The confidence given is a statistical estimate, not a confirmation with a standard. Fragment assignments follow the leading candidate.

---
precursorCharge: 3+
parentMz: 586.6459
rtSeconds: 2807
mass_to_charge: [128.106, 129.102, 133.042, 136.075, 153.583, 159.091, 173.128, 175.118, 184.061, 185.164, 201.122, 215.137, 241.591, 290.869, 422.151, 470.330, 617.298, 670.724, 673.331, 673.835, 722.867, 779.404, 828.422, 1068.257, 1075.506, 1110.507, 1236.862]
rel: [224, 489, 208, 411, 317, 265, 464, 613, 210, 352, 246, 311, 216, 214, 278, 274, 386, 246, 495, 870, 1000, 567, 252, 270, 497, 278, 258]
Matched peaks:
ion	m/z
y1+ +R	175.118
y6+	617.298
y10+	1075.506
y13++ +GGR	673.331
y14++ +V	722.867
y15++ +I	779.404
b2+ +VT	201.122
a2+	173.128
int TI	215.137
ID: VTIVGGRPVFDANGAER - 0.90
PTMs: none; Molecular formula: C76H124N24O24; Calculated mass: 1756.9220 Da; Error: -3.5 ppm; Bond coverage: 6 of 16; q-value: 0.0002; Protein: Dihydroorotase (pyrC, A0A0K2GFT9); Measured neutral mass: 1756.916 Da

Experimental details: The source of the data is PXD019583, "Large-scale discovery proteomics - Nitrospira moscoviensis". The sample derives from Nitrospira moscoviensis. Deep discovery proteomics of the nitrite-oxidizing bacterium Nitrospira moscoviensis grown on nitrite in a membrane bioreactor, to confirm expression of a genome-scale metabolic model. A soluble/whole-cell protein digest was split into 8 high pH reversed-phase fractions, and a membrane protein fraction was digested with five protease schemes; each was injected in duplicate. Sample details: run type: fraction series; strain: M-1; genome: NZ_CP011801.1; material: cells; medium: NOB mineral salts medium with nitrite; setting: membrane bioreactor, steady state; extract: soluble protein fraction, high pH reversed-phase fractionated; fraction: high pH fraction 5. Digestion enzyme: trypsin. Instrument = Q Exactive.